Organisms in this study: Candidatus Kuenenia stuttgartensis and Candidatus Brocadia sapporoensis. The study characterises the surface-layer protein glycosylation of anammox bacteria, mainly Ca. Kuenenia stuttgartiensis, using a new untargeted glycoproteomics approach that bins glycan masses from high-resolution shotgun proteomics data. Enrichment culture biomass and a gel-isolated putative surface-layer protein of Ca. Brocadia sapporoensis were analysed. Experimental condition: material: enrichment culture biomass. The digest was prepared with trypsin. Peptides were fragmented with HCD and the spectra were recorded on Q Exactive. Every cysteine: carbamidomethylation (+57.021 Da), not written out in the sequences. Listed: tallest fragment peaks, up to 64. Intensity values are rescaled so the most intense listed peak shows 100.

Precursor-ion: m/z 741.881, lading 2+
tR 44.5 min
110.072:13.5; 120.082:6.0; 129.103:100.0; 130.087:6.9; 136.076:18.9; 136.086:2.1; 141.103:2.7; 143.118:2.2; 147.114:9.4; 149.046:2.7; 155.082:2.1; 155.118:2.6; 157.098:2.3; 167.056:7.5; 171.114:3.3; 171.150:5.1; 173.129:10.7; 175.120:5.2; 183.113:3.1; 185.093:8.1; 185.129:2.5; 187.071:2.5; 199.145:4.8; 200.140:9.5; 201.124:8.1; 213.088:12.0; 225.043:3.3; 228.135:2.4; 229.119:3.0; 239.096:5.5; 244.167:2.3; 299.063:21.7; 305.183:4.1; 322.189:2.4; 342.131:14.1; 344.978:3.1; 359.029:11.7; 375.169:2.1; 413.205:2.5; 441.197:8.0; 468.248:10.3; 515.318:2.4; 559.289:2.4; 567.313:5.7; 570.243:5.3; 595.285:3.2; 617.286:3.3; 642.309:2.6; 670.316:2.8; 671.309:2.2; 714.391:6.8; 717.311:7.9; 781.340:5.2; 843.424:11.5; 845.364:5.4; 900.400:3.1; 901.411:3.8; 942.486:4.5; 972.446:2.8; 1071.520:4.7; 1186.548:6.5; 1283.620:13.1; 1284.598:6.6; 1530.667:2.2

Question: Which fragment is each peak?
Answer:
120.082  imm F
129.103  y1-H2O
130.087  y1-NH3
136.076  imm Y
147.114  y1
183.113  b2-NH3
200.140  b2
305.183  y3
342.131  PDE internal
413.205  y7-H2O^2
441.197  PDEV internal
468.248  y4
567.313  y5
570.243  PDEVE internal
642.309  y11^2
714.391  y6
717.311  PDEVEF internal
843.424  y7
942.486  y8
1071.520  y9
1186.548  y10
1283.620  y11

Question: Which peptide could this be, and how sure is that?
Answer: AKPDEVEFVYGTK (99%)

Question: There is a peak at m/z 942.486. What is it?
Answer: The ion observed at m/z 942.486 is y8. It represents the last 8 residues (VEFVYGTK), charge 1+.

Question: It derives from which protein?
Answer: Uncharacterized protein (kustd1812, Q1PZQ2, Kuenenia stuttgartiensis), residues 60 to 72 (other genes whose proteins hold it: 1).

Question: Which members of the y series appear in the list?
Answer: y1, y3, y4, y5, y6, y7, y8, y9, y10 and y11.

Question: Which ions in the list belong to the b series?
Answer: b2.